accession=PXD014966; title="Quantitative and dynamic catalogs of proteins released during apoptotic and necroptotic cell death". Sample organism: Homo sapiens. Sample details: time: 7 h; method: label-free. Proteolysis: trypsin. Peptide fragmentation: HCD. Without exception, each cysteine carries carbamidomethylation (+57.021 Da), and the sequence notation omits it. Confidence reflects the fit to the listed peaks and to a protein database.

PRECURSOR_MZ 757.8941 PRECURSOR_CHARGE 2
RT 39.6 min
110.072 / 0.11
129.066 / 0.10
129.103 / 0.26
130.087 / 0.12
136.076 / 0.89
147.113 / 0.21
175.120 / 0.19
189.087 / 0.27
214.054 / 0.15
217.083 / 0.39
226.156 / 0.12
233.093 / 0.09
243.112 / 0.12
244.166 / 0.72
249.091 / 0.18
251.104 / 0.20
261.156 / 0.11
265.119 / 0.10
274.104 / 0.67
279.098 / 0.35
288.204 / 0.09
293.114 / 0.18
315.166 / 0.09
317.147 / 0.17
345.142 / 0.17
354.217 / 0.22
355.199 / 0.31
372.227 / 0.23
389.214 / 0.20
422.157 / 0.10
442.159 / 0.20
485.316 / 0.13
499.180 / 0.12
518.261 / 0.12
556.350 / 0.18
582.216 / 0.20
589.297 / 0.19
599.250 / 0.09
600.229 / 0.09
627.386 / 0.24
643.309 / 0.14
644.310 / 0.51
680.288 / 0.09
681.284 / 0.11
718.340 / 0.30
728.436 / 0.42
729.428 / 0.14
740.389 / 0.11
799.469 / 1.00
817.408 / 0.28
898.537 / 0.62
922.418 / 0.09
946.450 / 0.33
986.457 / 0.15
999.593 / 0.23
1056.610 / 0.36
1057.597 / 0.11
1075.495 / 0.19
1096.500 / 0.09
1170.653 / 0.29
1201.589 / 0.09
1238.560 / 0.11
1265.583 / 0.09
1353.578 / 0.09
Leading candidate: SEGANGTVATAAIQPK
Assignment confidence: very high
Close rivals: none in contention
Modifications: none
Elemental formula: C63H107N19O24
Precursor mass error: +0.0 ppm
Explained intensity: 56%
Bonds covered: 14 of 15
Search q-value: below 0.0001
Protein: SH3 domain-containing kinase-binding protein 1 (SH3KBP1, Q96B97)
Measured neutral mass: 1513.774 Da
Order taken from the database: S1-E2
Fragment ions: y1 at 147.113, y2 at 244.166, y3 at 372.227, y4 at 485.316, y5 at 556.350, y6 at 627.386, y7 at 728.436, y8 at 799.469, y9 at 898.537, y10 at 999.593, y11 at 1056.610, y12 at 1170.653, b2 at 217.083, b3 at 274.104, b4 at 345.142, y1-H2O at 129.103, y1-NH3 at 130.087, y2-H2O at 226.156, y3-H2O at 354.217, y3-NH3 at 355.199, b5-NH3 at 442.159, b6-NH3 at 499.180, b7-H2O at 599.250, b7-NH3 at 600.229, a2 at 189.087, a4 at 317.147, int. GA at 129.066, int. GAN at 243.112, int. ATAA at 315.166